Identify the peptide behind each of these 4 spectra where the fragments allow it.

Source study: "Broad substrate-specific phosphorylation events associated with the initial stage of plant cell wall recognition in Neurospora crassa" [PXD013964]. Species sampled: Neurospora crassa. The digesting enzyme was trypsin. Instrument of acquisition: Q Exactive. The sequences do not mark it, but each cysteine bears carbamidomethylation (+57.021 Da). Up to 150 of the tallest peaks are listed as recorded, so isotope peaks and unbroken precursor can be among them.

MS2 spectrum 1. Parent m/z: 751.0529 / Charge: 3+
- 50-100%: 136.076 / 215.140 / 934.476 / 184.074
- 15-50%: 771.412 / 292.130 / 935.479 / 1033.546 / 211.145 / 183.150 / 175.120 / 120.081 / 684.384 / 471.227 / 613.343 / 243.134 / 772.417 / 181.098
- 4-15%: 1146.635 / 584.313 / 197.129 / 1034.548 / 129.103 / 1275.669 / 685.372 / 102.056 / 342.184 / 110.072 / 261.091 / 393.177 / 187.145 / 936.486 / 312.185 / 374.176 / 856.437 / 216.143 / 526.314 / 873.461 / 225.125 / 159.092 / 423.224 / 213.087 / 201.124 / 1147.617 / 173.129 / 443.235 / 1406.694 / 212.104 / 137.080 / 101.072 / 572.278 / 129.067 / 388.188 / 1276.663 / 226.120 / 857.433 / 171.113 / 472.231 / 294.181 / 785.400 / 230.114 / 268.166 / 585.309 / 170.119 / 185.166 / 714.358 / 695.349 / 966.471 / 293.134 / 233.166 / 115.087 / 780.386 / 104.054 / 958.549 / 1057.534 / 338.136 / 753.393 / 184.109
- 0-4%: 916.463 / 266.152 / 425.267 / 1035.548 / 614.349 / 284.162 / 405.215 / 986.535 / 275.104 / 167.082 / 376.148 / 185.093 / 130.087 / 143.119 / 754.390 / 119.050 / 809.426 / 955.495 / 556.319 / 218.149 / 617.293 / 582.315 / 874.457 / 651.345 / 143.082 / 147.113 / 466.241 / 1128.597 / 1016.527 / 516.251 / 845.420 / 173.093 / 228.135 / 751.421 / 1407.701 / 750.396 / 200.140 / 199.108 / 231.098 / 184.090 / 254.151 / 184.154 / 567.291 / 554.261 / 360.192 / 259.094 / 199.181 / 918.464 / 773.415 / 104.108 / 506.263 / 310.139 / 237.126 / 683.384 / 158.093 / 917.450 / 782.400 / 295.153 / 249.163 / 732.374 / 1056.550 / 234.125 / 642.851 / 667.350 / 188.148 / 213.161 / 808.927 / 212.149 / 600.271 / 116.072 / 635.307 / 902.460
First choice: EIYQTPLMELVYSASTLHR - firm, 99%
Assigned peaks: 101.072 = immonium Q, 102.056 = a1, 104.054 = immonium M, 110.072 = immonium H, 136.076 = immonium Y, 137.080 = immonium Y 13C, 158.093 = y1-NH3, 171.113 = internal TP-CO, 175.120 = y1, 181.098 = internal TP-H2O, 183.150 = internal PL-CO, 185.166 = internal LV-CO, 199.108 = internal TP, 211.145 = internal PL, 212.104 = internal QT-H2O, 212.149 = internal PL 13C, 213.161 = internal LV, 215.140 = a2, 216.143 = a2 13C, 225.125 = b2-H2O, 230.114 = internal QT, 243.134 = b2, 261.091 = internal ME, 292.130 = internal YQ, 293.134 = internal YQ 13C, 295.153 = y2-NH3, 342.184 = internal PLM, 374.176 = internal LME, 388.188 = b3-H2O, 393.177 = internal YQT, 405.215 = internal IYQ, 425.267 = y3, 443.235 = internal TPLM, 471.227 = internal PLME, 472.231 = internal PLME 13C, 506.263 = internal IYQT, 516.251 = b4-H2O, 526.314 = y4, 584.313 = internal PLMEL, 613.343 = y5, 614.349 = y5 13C, 617.293 = b5-H2O, 635.307 = b5, 667.350 = y6-NH3, 683.384 = internal PLMELV, 684.384 = y6, 695.349 = y12-NH3++, 714.358 = b6-H2O, 753.393 = y7-H2O, 754.390 = y7-H2O 13C, 771.412 = y7, 772.417 = y7 13C, 773.415 = y7 13C2, 808.927 = y14++, 809.426 = y14++ 13C, 916.463 = y8-H2O, 917.450 = y8-NH3, 934.476 = y8, 935.479 = y8 13C, 936.486 = y8 13C2, 1016.527 = y9-NH3, 1033.546 = y9, 1034.548 = y9 13C, 1035.548 = y9 13C2, 1128.597 = y10-H2O, 1146.635 = y10, 1275.669 = y11, 1276.663 = y11 13C, 1406.694 = y12, 1407.701 = y12 13C

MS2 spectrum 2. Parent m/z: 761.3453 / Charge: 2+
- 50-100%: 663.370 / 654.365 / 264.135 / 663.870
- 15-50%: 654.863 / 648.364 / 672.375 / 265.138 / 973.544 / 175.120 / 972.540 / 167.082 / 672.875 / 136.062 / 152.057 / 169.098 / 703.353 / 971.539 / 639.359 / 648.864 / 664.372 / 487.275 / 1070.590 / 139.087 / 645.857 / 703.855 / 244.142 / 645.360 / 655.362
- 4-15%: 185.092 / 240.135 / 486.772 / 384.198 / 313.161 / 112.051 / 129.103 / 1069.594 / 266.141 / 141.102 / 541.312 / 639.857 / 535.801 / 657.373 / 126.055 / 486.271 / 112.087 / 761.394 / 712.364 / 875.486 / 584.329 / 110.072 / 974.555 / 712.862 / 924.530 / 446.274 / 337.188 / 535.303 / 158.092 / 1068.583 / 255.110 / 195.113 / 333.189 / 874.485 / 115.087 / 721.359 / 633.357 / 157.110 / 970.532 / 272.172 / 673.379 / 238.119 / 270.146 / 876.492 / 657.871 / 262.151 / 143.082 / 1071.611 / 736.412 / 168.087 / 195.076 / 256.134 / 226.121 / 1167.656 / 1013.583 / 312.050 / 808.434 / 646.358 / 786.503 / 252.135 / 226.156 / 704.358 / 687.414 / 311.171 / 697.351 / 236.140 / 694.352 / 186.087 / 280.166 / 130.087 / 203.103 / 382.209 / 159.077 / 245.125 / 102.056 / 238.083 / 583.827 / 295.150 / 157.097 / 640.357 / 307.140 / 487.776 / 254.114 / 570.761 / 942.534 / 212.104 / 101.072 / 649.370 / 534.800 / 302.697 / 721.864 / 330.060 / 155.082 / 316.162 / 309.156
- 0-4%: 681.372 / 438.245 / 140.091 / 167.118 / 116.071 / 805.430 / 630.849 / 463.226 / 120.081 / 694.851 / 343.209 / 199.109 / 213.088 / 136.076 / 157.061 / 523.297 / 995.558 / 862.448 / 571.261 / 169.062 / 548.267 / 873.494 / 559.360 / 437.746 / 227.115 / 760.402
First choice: RSS[Phospho]ASS[Phospho]VQILASR - tentative, 50%; else RSS[Phospho]AS[Phospho]SVQILASR - speculative, 30%; else RS[Phospho]SASS[Phospho]VQILASR - speculative, 5%; else anything else - speculative, 15%
Assigned peaks for the leading candidate: 101.072 = immonium Q, 112.087 = immonium R-NH3, 157.110 = y1-H2O, 158.092 = y1-NH3, 175.120 = y1, 227.115 = b2-NH3, 244.142 = b2, 245.125 = y2-NH3, 262.151 = y2, 313.161 = b3-H3PO4, 316.162 = y3-NH3, 333.189 = y3, 384.198 = b4-H3PO4, 446.274 = y4, 559.360 = y5, 687.414 = y6, 712.364 = p-H3PO4++, 712.862 = p-H3PO4++ 13C, 942.534 = y9-H3PO4, 1013.583 = y10-H3PO4

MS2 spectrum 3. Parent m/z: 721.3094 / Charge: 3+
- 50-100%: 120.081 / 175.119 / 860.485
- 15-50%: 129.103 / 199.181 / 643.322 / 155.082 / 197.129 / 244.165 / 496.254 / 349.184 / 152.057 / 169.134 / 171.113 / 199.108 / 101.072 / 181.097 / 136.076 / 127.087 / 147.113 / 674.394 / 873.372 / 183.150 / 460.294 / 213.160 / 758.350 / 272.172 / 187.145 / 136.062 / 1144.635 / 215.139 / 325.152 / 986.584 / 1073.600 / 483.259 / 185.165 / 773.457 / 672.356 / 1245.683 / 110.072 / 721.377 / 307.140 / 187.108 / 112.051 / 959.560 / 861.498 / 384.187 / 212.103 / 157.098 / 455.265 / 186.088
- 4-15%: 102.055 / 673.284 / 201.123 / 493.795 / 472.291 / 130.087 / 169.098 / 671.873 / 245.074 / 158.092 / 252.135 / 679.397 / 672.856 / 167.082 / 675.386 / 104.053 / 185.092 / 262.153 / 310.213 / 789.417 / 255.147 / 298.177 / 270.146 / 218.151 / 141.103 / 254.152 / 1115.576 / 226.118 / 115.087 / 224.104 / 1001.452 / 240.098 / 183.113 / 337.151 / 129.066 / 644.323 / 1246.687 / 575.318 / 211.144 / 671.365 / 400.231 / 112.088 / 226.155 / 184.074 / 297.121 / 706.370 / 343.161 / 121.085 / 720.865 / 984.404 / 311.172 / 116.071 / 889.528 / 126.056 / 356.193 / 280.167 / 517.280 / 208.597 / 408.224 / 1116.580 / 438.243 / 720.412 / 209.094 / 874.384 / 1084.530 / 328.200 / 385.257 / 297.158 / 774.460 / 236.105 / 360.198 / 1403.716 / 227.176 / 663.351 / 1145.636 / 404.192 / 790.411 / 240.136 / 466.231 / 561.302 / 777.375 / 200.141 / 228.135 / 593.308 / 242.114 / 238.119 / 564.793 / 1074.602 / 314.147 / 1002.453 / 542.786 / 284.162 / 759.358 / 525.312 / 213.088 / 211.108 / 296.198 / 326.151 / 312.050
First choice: GPSTPLS[Phospho]QQGQQDDFFSSR - fair, 75%; else GPST[Phospho]PLSQQGQQDDFFSSR - speculative, 10%; else GPS[Phospho]TPLSQQGQQDDFFSSR - speculative, 10%
Assigned peaks for the leading candidate: 101.072 = immonium Q, 112.088 = immonium R-NH3, 120.081 = immonium F, 121.085 = immonium F 13C, 127.087 = a2, 155.082 = b2, 158.092 = y1-NH3, 175.119 = y1, 224.104 = b3-H2O, 242.114 = b3, 262.153 = y2, 314.147 = internal QQG, 325.152 = b4-H2O, 343.161 = b4, 349.184 = y3, 496.254 = y4, 643.322 = y5, 644.323 = y5 13C, 758.350 = y6, 759.358 = y6 13C, 873.372 = y7, 984.404 = y8-NH3

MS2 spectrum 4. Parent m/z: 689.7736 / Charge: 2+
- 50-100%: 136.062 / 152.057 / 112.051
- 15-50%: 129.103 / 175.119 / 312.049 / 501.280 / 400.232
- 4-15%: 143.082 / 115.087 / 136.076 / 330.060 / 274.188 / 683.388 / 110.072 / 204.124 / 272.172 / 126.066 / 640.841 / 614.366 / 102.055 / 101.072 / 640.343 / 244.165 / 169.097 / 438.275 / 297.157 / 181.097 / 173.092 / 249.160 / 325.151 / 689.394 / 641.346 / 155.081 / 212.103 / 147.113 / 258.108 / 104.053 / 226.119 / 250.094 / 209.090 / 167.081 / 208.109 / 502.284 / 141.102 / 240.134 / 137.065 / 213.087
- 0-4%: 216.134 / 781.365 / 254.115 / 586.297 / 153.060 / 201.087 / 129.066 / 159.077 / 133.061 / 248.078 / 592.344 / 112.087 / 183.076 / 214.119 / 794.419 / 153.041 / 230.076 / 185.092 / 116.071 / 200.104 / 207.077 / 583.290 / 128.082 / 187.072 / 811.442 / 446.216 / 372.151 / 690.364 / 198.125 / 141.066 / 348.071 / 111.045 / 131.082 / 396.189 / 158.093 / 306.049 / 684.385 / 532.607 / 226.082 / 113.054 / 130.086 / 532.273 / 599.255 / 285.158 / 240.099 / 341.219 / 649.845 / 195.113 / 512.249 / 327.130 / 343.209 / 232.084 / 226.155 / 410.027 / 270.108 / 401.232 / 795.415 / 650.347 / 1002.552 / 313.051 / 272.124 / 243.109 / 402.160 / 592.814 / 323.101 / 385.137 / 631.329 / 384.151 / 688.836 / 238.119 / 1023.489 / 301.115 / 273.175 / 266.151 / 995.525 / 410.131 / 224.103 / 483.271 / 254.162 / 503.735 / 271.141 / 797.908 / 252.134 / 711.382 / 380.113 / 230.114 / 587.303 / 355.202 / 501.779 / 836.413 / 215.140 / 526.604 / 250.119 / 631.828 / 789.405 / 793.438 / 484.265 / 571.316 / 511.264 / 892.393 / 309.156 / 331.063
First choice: AADNQS[Phospho]LTGS[Phospho]VR - firm, 98%
Assigned peaks: 101.072 = immonium Q, 112.087 = immonium R-NH3, 115.087 = a2, 143.082 = b2, 158.093 = y1-NH3, 175.119 = y1, 230.114 = a3, 240.099 = b3-H2O, 258.108 = b3, 274.188 = y2, 343.209 = y3-H3PO4, 372.151 = b4, 400.232 = y4-H3PO4, 401.232 = y4-H3PO4 13C, 501.280 = y5-H3PO4, 502.284 = y5-H3PO4 13C, 599.255 = y5, 614.366 = y6-H3PO4, 781.365 = y7-H3PO4